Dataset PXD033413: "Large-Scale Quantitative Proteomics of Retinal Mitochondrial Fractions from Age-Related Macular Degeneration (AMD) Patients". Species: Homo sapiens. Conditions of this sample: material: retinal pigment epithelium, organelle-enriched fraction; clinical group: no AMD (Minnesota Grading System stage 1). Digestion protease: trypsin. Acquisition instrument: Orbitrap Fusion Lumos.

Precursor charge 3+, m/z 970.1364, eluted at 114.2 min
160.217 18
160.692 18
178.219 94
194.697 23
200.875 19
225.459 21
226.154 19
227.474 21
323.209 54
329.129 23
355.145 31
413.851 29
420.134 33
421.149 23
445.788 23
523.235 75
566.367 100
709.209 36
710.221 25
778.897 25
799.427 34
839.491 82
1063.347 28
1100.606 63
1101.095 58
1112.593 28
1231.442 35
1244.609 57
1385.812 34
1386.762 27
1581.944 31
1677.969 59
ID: C[Carbamidomethyl]C[Carbamidomethyl]VEC[Carbamidomethyl]PPC[Carbamidomethyl]PAPPVAGPSVFLFPPKPK
Chance of being right: 0.60
Other contenders: another sequence or form, 0.40
Observed mass: 2907.387 Da
Peaks accounted for: 226.154: y2-H2O; 323.209: int PPK; 329.129: int C[Carbamidomethyl]PA; 355.145: int C[Carbamidomethyl]PP; 420.134: b3; 523.235: int PPC[Carbamidomethyl]PA; 566.367: y5; 709.209: b5; 839.491: y16++; 1063.347: b8; 1100.606: y21++; 1231.442: b10; 1677.969: y16